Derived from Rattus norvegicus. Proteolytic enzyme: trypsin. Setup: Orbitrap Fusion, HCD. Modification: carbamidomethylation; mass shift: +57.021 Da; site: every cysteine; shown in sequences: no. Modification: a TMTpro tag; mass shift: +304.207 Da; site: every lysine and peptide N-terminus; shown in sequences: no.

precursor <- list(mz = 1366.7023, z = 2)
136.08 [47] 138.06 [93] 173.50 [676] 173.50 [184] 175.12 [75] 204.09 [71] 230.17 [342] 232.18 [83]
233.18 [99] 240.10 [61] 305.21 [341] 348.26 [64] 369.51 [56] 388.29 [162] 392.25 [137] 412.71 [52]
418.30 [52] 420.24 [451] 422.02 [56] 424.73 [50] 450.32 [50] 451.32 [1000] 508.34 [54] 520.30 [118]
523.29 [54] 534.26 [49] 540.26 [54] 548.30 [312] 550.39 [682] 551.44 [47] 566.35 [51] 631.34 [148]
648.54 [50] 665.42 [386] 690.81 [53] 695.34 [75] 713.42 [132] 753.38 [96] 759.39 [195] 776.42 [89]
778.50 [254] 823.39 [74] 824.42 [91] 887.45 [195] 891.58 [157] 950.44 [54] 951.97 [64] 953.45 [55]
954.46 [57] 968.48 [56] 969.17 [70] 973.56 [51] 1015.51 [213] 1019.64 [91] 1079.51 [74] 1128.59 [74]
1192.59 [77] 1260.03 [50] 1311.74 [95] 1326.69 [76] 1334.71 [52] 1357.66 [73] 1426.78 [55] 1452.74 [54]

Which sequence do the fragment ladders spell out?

From precursor m/z 1366.7023 and charge 2+, the neutral mass comes to 2731.390 Da.

Here is the y series, read from the C-terminus and starting from water plus a proton (19.018):
y1 451.32: +432.30 = K(+304.21)
y2 550.39: +99.07 = V
y3 665.42: +115.03 = D
y4 778.50: +113.08 = L/I
y5 891.58: +113.08 = L/I
y6 1019.64: +128.06 = Q
y8 1311.74: +292.10 = a gap consistent with E + Y
y9 1426.78: +115.04 = D
Beyond the last y ion, up to the whole peptide (MH+): 1305.62 = a stretch that the mass alone does not identify

From the N-terminus, the b series, with one proton (1.007) as its origin:
b1 420.24: +419.23 = D with the terminal +304.21
b2 548.30: +128.06 = Q
b3 695.34: +147.04 = M(+15.99)
b4 823.39: +128.05 = Q
b6 1079.51: +256.12 = possibly Q + Q
b7 1192.59: +113.08 = L/I

The complement of y 1426.78 lies 114.03 from b 1192.59: N

Result: DQM(ox)Q(256.12 Da)LND(292.10 Da)QLLDVK, incomplete where a mass is shown. I and L are not distinguished.

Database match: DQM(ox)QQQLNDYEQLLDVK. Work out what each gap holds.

The gap of 256.12 is QQ, calculated 256.117.
The gap of 292.10 is YE, calculated 292.106.
Peptide mass: 2731.398 Da (calculated).

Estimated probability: 99%
Ion assignments: y1 451.32, y2 550.39, y3 665.42, y4 778.50, y5 891.58, y6 1019.64, y8 1311.74, y9 1426.78, b1 420.24, b2 548.30, b3 695.34, b4 823.39, b6 1079.51, b7 1192.59, b3-CH4SO 631.34, b4-CH4SO 759.39, b5-CH4SO 887.45, b6-CH4SO 1015.51, b7-CH4SO 1128.59, b9-CH4SO 1357.66, a1 392.25, a2 520.30, parent-CH4SO++ 1334.71, int(YEQL) 534.26, imm Y 136.08, intact tag 305.21